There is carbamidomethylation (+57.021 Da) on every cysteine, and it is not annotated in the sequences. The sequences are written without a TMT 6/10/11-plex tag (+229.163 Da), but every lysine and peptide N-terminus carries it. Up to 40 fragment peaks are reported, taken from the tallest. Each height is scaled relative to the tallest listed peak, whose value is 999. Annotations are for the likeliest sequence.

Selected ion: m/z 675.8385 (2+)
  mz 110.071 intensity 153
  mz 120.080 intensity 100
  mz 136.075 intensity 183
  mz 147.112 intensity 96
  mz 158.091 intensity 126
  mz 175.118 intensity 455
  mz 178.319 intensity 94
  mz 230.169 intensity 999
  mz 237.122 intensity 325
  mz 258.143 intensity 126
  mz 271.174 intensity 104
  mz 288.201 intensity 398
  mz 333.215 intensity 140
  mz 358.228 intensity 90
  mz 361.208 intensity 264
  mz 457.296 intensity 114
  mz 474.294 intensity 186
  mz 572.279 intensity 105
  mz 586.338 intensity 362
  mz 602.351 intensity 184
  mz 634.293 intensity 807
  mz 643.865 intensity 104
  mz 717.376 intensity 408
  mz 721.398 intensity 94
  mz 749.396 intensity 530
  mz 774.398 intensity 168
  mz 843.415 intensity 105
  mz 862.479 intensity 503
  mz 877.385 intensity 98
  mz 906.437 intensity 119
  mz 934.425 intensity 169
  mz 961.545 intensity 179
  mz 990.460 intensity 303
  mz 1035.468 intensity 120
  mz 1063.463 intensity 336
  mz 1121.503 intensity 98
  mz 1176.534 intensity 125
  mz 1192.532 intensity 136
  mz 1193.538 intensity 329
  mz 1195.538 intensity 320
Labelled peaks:
- 175.12: y1
- 288.20: y2
- 634.29: y5
- 877.39: y7
- 990.46: y8
- 361.21: b1
- 474.29: b2
- 602.35: b3
- 717.38: b4
- 774.40: b5
- 934.43: b6
- 1063.46: b7
- 158.09: y1-NH3
- 271.17: y2-NH3
- 333.22: a1
- 906.44: a6
- 1035.47: a7
- 230.17: whole tag
Peptide candidates: {"MLQDGCELR": 0.99}
Monoisotopic mass: 1349.6634 Da | Protein: 3'-5' exoribonuclease 1 (ERI1, Q8IV48) | Protein positions: 309-317 | Organism: Homo sapiens | Precursor neutral mass: 1349.662 Da

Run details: Derived from Homo sapiens. Experimental condition: material: cultured cells. Proteins were digested with trypsin. The fragmentation method was HCD, and the measurements were made on Orbitrap Fusion Lumos.